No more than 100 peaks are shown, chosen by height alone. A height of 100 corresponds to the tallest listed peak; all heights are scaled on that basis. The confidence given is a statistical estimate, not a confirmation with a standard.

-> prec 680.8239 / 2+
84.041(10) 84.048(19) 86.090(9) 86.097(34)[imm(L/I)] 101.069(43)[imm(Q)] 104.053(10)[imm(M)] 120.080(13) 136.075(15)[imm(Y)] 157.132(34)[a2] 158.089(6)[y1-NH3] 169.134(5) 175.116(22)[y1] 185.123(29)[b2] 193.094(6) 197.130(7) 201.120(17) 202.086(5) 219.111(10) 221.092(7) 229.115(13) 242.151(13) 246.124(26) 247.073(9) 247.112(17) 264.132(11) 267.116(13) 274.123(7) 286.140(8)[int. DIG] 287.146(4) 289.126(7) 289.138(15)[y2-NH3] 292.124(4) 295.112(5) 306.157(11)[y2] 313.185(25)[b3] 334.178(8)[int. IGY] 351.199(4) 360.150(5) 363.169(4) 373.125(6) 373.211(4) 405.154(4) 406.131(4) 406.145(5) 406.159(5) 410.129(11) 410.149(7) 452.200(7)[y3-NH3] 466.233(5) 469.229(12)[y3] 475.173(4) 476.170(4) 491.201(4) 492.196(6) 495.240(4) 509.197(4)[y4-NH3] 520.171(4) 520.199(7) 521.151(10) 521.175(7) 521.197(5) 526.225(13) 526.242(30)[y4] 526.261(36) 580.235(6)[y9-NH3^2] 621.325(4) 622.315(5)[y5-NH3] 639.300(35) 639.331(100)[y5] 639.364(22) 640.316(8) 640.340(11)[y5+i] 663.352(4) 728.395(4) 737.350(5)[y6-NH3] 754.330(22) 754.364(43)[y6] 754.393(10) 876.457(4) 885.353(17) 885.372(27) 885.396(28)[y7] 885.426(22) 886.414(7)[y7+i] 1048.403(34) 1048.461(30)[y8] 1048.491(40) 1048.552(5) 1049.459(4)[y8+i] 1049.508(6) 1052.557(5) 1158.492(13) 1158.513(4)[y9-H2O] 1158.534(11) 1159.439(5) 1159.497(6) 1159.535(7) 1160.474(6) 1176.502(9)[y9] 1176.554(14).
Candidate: ALQYMDIGYMR [almost certain]
Elemental formula: C60H93N15O17S2
Monoisotopic mass: 1359.6315 Da
Matched intensity: 43%
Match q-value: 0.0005
Order not shown by the fragments: A1-L2

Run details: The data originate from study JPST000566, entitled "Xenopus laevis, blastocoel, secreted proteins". The biological material was derived from Xenopus laevis. The sample was digested using trypsin.